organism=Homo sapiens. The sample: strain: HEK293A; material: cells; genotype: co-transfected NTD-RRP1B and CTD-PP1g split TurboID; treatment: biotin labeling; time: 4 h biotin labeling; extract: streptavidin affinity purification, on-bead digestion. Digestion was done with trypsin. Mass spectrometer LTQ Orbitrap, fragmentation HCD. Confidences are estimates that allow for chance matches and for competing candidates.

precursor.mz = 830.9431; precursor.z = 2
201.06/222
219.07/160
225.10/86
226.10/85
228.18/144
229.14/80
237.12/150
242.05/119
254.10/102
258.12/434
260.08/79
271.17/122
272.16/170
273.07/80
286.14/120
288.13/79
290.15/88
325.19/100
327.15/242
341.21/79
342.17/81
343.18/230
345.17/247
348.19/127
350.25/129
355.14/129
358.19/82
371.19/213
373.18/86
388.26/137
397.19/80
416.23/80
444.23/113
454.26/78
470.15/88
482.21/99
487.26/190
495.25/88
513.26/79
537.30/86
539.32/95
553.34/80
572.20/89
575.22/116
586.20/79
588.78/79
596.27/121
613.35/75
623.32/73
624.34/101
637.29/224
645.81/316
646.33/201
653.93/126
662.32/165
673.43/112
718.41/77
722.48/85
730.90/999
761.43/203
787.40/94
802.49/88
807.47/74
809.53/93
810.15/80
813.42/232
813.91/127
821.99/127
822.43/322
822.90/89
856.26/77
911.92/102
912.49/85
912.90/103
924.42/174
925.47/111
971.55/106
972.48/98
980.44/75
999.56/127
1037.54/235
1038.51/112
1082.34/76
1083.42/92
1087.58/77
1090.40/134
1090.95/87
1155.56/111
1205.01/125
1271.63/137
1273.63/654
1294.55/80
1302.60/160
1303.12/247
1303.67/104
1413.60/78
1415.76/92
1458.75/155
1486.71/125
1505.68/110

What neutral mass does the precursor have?
Taking the proton mass 1.00728 off the m/z and then multiplying by 2 gives 1659.872 Da.

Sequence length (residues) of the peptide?
Residue count: 16.

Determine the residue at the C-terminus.
Residue: arginine (R).

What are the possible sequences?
{"AEGIPRIYVSANSGAR": "99%"}

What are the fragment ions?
{"662.32": "y7", "924.42": "y9", "1037.54": "y10", "730.90": "y14++", "258.12": "b3", "371.19": "b4", "624.34": "b6", "999.56": "b9", "1271.63": "b12", "1415.76": "b14", "1486.71": "b15", "229.14": "y2-NH3", "373.18": "y4-NH3", "1273.63": "y12-NH3", "1458.75": "a15", "822.43": "precursor-NH3++"}